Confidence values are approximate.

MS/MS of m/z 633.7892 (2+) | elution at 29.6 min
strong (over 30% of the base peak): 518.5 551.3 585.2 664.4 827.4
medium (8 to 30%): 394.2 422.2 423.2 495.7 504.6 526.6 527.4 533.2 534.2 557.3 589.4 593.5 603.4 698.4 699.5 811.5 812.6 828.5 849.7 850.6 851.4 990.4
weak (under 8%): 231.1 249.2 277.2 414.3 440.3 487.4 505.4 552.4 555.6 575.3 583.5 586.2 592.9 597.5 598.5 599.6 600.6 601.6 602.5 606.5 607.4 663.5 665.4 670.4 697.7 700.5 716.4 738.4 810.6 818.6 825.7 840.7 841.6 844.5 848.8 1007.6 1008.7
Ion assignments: 423.2: y3+; 551.3: y4+; 664.4: y5+; 827.4: y6+; 414.3: y6++; 990.4: y7+; 495.7: y7++; 277.2: b2+; 440.3: b3+; 603.4: b4+; 716.4: b5+; 844.5: b6+; 533.2: y4-H2O+; 422.2: b3-H2O+; 585.2: b4-H2O+; 698.4: b5-H2O+; 249.2: a2+; 575.3: a4+; 552.4: y4+ M+1; 586.2: b4-H2O+ M+1; 665.4: y5+ M+1; 699.5: b5-H2O+ M+1; 828.5: y6+ M+1
Plausible peptides:
* EFYYIQM[Oxidation]EK, 99%
Formula: C59H83N11O18S; Mass error: +0.0 ppm; Backbone bonds with an ion: 5 of 8; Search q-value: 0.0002; Order not fixed by the main ion series: E1-F2, M7-K9

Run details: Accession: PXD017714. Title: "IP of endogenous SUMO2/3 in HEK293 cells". The origin of the sample is Homo sapiens. Experimental condition: strain: HEK293 Flp-In T-REx; material: cells; genotype: tetracycline-inducible BirA*-glucocorticoid receptor (wild type GR); treatment: vehicle (ethanol); time: 2 h; temperature: 37 °C (no heat shock); extract: SUMO2/3 immunoprecipitation. The sample was digested using trypsin. Measured on LTQ Orbitrap Elite (CID). Fragment masses are of low resolution, good to about 0.5 m/z.